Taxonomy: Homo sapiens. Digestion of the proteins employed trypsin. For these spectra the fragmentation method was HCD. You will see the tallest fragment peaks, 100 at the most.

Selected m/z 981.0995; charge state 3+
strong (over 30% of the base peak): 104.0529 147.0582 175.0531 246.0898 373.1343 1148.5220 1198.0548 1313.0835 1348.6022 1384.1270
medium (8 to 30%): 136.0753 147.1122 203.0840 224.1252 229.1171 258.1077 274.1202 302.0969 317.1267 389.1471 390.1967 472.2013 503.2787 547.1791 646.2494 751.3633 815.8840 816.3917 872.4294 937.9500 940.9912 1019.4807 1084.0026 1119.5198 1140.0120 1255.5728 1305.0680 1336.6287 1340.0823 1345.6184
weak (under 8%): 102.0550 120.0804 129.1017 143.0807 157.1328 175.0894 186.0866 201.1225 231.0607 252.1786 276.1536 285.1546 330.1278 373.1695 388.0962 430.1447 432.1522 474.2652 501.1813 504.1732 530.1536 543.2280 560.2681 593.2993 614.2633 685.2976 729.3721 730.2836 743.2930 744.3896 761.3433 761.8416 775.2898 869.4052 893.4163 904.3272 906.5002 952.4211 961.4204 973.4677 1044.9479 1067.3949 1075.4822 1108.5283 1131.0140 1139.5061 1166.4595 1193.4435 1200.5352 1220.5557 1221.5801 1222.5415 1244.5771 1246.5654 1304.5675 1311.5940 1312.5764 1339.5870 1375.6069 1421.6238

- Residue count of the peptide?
  The peptide has 24 residues.

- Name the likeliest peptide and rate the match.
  {"[Carbamyl]-MAADDVEEYMIERPEPEFQDLNEK": 0.99}

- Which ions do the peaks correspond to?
  Imm-E = 102.06 | Imm-M = 104.05 | Imm-F = 120.08 | y1-H2O = 129.10 | Imm-Y = 136.08 | int. AA = 143.08 | a1 = 147.06 | y1 = 147.11 | b1 = 175.05 | int. VE-CO = 201.12 | int. VE = 229.12 | int. DD = 231.06 | b2 = 246.09 | int. AAD = 258.11 | y2 = 276.15 | int. ADD = 302.10 | b3 = 317.13 | int. DDV = 330.13 | int. AADD = 373.13 | y3-NH3 = 373.17 | y3 = 390.20 | b4 = 432.15 | int. DLNE = 472.20 | y4 = 503.28 | b5 = 547.18 | y9++ = 560.27 | b6 = 646.25 | y12++ = 751.36 | b7 = 775.29 | y13++ = 815.88 | y13++ iso1 = 816.39 | y14++ = 872.43 | b8 = 904.33 | y15++ = 937.95 | y16++ = 1019.48 | b9 = 1067.39 | y17-NH3++ = 1075.48 | y17++ = 1084.00 | y9 = 1119.52 | y18-H2O++ = 1139.51 | y18-NH3++ = 1140.01 | y18++ = 1148.52 | y19++ = 1198.05 | y20-H2O++ = 1246.57 | y20++ = 1255.57 | y21-NH3++ = 1304.57 | y21++ = 1313.08 | y22-H2O++ = 1339.59 | y22-NH3++ = 1340.08 | y11 = 1345.62 | y22++ = 1348.60 | y23-NH3++ = 1375.61 | y23++ = 1384.13

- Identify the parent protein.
  Programmed cell death protein 10 (PDCD10, Q9BUL8), residues 83 to 106.

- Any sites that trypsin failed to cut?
  No missed sites.

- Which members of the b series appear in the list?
  b1, b2, b3, b4, b5, b6, b7, b8 and b9.